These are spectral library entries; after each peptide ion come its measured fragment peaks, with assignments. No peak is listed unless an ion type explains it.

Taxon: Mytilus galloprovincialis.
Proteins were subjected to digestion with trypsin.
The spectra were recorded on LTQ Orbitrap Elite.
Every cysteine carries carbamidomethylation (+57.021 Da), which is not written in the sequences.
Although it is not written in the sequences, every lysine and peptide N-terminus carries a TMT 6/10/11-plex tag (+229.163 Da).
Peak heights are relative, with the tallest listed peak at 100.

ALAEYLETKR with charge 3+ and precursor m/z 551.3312
mass=102.055;height=17 [immonium E]
mass=136.075;height=65 [immonium Y]
mass=175.119;height=30 [y1+]
mass=230.170;height=69 [cleaved tag]
mass=273.213;height=17 [a1+]
mass=301.207;height=44 [b1+]
mass=414.292;height=28 [b2+]
mass=485.328;height=25 [b3+]
mass=586.378;height=13 [a4+]
mass=588.356;height=15 [int ETK]
mass=614.371;height=100 [b4+]
mass=616.396;height=18 [y3-NH3+]
mass=745.441;height=26 [y4-NH3+]
mass=777.432;height=69 [b5+]
mass=858.526;height=18 [y5-NH3+]
mass=875.551;height=22 [y5+]
mass=890.516;height=15 [b6+]
mass=1238.693;height=23 [y8+]
Match probability: 99%

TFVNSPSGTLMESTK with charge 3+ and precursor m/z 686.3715
mass=120.080;height=23 [immonium F]
mass=230.170;height=100 [cleaved tag]
mass=376.274;height=27 [y1+]
mass=478.285;height=21 [b2+]
mass=564.355;height=36 [y3+]
mass=691.397;height=34 [b4+]
mass=693.396;height=22 [y4+]
mass=760.419;height=15 [b5-H2O+]
mass=778.430;height=12 [b5+]
mass=824.439;height=18 [y5+]
mass=1120.589;height=21 [b9+]
mass=1216.641;height=15 [b10-NH3+]
Match probability: 99%